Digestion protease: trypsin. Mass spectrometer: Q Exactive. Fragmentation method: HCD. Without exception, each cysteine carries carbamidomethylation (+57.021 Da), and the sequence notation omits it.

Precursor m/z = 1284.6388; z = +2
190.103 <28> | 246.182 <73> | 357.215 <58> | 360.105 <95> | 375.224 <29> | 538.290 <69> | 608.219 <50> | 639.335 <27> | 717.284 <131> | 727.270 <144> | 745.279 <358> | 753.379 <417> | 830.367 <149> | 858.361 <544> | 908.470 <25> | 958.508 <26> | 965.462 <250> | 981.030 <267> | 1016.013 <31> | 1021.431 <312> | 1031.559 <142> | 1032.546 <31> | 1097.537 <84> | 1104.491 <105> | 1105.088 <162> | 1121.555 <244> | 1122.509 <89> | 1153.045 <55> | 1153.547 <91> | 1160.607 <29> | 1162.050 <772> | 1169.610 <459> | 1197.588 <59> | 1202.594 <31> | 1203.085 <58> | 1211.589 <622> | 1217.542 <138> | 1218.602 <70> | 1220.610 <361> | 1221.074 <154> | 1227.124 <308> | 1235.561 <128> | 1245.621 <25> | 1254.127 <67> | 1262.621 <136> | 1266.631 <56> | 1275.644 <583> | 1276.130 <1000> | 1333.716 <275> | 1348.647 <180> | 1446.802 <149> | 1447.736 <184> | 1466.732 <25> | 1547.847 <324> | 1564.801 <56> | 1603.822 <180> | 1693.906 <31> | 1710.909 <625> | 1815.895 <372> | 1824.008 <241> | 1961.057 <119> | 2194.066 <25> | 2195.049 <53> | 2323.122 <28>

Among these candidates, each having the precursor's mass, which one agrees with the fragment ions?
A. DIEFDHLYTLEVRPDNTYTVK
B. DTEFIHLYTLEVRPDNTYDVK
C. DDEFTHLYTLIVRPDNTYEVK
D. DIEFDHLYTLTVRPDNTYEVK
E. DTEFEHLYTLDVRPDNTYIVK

C - DDEFTHLYTLIVRPDNTYEVK. Matched ions (b and y): 5 for A, 5 for B, 34 for C, 19 for D and 5 for E.

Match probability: 0.99
Assignments: parent-NH3++ at 1276.130 | b19++ at 1162.050 | y14 at 1710.909 | b20++ at 1211.589 | parent-H2O++ at 1275.644 | b7 at 858.361 | y19++ at 1169.610 | y6 at 753.379 | b15 at 1815.895 | b6 at 745.279 | y13 at 1547.847 | b8 at 1021.431 | y20++ at 1227.124 | y11 at 1333.716 | y16++ at 981.030 | y8 at 965.462 | y9 at 1121.555 | y15 at 1824.008 | b12 at 1447.736 | b11 at 1348.647 | b13 at 1603.822 | y18++ at 1105.088 | a7 at 830.367 | y12 at 1446.802 | b6-H2O at 727.270 | y17++ at 1031.559 | b10-H2O at 1217.542 | a6 at 717.284 | b10 at 1235.561 | y16 at 1961.057 | b3 at 360.105 | b19-NH3++ at 1153.547 | b18++ at 1097.537 | y2 at 246.182 | y20-NH3++ at 1218.602 | y4 at 538.290 | b20-NH3++ at 1203.085 | y3-H2O at 357.215 | b19-H2O++ at 1153.045 | b5 at 608.219 | b17++ at 1016.013 | y14-NH3 at 1693.906 | y19-H2O++ at 1160.607 | y3 at 375.224 | b19 at 2323.122 | y5 at 639.335 | b18 at 2194.066